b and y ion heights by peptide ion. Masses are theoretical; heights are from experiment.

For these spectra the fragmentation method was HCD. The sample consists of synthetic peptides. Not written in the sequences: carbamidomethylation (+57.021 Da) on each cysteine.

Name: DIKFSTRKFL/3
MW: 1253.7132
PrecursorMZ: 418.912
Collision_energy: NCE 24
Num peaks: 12
132.102 6 y1
229.118 6 b2
279.170 2 y2
376.227 3 y6(2+)
449.761 31 y7(2+)
488.782 4 b8(2+)
504.282 1 b4
513.808 100 y8(2+)
562.317 9 b9(2+)
570.350 3 y9(2+)
751.446 3 y6
898.515 3 y7

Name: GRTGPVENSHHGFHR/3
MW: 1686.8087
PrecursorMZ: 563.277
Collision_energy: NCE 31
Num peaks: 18
175.119 50 y1
327.167 62 y5(2+)
395.696 25 y6(2+)
496.234 38 y8(2+)
516.268 100 y4
518.252 25 b10(2+)
568.320 12 b6
586.781 25 b11(2+)
653.327 100 y5
687.327 12 y12(2+)
688.826 12 b13(2+)
697.363 25 b7
737.850 12 y13(2+)
757.356 38 b14(2+)
790.386 12 y6
811.406 12 b8
898.438 38 b9
1035.497 38 b10

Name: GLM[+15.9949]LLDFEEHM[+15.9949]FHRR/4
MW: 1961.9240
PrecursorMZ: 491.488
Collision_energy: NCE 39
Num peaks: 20
171.113 62 b2
175.119 100 y1
234.643 3 y3(2+)
300.485 4 y6(3+)
308.177 9 y4(2+)
318.148 36 b3
331.220 6 y2
381.695 7 y5(2+)
431.232 5 b4
435.537 4 y9(3+)
450.224 27 y6(2+)
468.279 6 y3
514.746 22 y7(2+)
544.316 1 b5
549.268 2 y12(3+)
579.267 17 y8(2+)
615.347 7 y4
652.801 24 y9(2+)
710.315 26 y10(2+)
766.857 12 y11(2+)

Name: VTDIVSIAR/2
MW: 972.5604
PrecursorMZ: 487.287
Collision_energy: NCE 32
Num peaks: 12
175.119 20 y1
201.123 36 b2
246.156 3 y2
316.150 28 b3
329.716 2 y6(2+)
359.240 5 y3
429.234 7 b4
446.272 46 y4
545.341 76 y5
658.425 39 y6
773.452 100 y7
874.499 43 y8

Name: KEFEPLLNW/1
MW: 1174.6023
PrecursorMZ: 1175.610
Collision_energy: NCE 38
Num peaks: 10
205.097 37 y1
258.145 100 b2
319.140 84 y2
405.213 59 b3
432.224 21 y3
534.256 89 b4
631.309 34 b5
642.361 51 y5
744.393 51 b6
857.477 30 b7